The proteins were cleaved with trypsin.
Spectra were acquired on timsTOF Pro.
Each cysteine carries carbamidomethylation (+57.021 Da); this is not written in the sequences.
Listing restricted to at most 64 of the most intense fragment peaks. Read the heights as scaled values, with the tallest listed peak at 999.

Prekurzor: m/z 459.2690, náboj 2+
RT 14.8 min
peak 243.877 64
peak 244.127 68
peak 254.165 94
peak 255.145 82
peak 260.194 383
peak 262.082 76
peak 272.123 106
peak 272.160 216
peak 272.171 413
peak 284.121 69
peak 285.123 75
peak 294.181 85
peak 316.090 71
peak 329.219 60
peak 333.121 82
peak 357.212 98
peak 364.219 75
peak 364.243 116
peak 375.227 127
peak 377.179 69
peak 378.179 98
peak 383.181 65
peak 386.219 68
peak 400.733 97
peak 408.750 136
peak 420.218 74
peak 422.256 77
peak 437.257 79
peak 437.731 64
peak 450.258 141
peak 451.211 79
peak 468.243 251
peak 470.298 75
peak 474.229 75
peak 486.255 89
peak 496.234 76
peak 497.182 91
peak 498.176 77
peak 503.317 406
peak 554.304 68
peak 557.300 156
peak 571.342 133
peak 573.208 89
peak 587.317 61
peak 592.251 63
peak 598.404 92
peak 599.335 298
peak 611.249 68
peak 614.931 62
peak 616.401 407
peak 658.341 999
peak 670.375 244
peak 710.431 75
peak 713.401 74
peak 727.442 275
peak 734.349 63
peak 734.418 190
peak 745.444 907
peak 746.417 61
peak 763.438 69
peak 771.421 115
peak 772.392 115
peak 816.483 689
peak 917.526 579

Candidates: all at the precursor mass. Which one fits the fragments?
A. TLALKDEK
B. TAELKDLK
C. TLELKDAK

TAELKDLK, choice B.

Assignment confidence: 99%
Peaks accounted for:
244.13	KD internal
260.19	y2
272.16	b5²⁺
284.12	b3-H2O
357.21	y3-H2O
364.22	y6-H2O²⁺
375.23	y3
386.22	b7²⁺
408.75	y7²⁺
450.26	parent-H2O²⁺
470.30	LKDL internal
486.26	ELKD internal
503.32	y4
616.40	y5
658.34	b6
727.44	y6-H2O
745.44	y6
771.42	b7
816.48	y7
917.53	parent
Looks chimeric with: M[+15.9949]NALSDPR/2 at m/z 460.22, with y2 272.17, b3 333.12, y4 474.23, y5 587.32, y7 772.39